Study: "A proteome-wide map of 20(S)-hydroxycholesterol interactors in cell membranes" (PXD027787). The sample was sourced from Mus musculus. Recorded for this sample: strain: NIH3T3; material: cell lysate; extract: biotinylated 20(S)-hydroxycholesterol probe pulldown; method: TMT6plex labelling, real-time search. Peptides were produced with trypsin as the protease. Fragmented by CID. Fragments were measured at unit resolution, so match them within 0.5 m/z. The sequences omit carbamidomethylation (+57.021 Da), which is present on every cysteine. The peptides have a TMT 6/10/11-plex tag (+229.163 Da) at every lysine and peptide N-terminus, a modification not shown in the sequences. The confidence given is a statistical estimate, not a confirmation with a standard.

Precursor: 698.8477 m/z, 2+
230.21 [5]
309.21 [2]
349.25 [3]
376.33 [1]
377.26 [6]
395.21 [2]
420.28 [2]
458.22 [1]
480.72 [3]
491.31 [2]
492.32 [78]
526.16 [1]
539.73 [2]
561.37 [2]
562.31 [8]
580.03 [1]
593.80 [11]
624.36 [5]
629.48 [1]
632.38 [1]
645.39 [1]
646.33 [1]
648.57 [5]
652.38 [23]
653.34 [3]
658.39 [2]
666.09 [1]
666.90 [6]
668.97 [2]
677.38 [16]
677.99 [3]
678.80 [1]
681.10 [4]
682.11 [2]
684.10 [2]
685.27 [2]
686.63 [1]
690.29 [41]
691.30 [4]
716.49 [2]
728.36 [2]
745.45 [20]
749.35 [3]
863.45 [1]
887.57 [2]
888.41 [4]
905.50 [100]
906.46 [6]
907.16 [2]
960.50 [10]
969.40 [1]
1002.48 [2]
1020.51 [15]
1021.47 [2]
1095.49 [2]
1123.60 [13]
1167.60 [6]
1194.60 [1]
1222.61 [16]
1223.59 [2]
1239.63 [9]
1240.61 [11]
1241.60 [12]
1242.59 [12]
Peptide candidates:
1. FDCPPNYVR: 99%
PTMs: only the fixed ones
Chemical formula: C60[13C]4H94N15[15N]O17S
Theoretical neutral mass: 1395.6808 Da
Precursor error: +0.0 ppm
Explained intensity: 69%
Residues whose order the peaks leave open: P5-N6
Assigned peaks: a1 = 349.25; b1 = 377.26; y3-17 = 420.28; b2 = 492.32; a3 = 624.36; b3 = 652.38; b3+i = 653.34; precursor-18^2 = 690.29; y6 = 745.45; b4 = 749.35; y7-17 = 888.41; y7 = 905.50; y7+i = 906.46; b6 = 960.50; y8 = 1020.51; y8+i = 1021.47; b7 = 1123.60; b8 = 1222.61; b8+i = 1223.59